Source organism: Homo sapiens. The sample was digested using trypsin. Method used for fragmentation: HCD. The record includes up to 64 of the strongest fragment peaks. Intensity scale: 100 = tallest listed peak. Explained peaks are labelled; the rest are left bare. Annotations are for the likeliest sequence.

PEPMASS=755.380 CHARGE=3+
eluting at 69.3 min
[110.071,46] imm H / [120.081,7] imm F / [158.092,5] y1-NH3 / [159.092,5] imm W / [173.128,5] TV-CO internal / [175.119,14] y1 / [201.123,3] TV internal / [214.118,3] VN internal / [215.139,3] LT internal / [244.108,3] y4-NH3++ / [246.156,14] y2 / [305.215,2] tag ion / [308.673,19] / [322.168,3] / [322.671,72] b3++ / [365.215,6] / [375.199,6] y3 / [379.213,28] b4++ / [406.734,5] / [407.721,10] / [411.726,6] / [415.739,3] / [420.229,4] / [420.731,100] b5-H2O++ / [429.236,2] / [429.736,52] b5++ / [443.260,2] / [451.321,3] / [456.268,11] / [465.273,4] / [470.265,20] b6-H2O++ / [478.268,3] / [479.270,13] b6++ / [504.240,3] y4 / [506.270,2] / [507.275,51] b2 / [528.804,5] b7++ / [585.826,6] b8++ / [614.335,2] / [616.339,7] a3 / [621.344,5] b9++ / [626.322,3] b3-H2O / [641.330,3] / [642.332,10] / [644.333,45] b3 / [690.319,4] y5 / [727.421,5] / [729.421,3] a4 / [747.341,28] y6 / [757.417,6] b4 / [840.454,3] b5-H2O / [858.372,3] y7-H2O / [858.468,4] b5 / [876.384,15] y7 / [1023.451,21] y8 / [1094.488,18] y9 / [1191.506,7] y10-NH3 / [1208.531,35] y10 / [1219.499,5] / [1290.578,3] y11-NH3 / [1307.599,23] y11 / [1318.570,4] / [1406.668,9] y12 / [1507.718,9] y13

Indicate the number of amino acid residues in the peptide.
Its length is 17 residues.

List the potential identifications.
[TMTpro]-SDHLTVVNAFEGWEEAR [near certain, 99%]

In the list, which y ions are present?
y1, y2, y3, y4, y5, y6, y7, y8, y9, y10, y11, y12 and y13.

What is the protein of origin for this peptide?
ATP-dependent DNA/RNA helicase DHX36 (DHX36, Q9H2U1), residues 754 to 770.

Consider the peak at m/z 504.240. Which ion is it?
mz=504.240; ion=y4; description=the last 4 residues (EEAR), charge 1+

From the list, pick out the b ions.
b2, b3, b4, b5, b6, b7, b8 and b9.